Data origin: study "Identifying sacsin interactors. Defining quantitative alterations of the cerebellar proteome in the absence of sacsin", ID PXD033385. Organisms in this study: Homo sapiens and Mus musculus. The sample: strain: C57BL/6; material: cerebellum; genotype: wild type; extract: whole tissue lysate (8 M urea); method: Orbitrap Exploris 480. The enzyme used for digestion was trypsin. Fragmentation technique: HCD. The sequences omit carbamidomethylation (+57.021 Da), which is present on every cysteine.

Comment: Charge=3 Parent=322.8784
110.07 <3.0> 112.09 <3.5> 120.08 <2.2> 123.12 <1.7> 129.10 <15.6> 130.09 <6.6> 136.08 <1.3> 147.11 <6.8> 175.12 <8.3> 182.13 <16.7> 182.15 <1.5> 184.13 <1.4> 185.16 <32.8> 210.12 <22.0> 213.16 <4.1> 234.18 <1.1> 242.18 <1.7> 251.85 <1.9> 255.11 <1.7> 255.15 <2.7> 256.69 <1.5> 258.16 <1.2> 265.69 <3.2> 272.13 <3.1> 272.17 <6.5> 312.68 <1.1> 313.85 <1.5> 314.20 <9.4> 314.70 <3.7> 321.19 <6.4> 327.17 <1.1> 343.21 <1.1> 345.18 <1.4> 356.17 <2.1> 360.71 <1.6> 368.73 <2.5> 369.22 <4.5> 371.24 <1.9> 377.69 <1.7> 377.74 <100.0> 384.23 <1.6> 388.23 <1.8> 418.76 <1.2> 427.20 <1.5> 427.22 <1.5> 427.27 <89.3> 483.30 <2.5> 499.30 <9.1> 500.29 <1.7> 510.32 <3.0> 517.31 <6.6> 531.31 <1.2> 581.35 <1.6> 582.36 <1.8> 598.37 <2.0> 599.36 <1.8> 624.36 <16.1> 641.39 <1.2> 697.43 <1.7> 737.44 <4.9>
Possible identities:
1. LVINRVPR, almost certain, 99%
Modifications: none
Neutral mass: 965.613 Da
Order not shown by the fragments: N4-R5
Fragment annotation: {"377.74": "y6++", "427.27": "y7++", "185.16": "a2", "624.36": "y5-NH3", "175.12": "y1", "272.17": "y2", "321.19": "y5++", "737.44": "y6-NH3", "369.22": "y6-NH3++", "213.16": "b2", "112.09": "immonium R-NH3", "510.32": "y4-NH3", "255.15": "y2-NH3", "483.30": "internal VINR", "371.24": "y3", "384.23": "internal INR", "641.39": "y5", "418.76": "y7-NH3++", "312.68": "y5-NH3++"}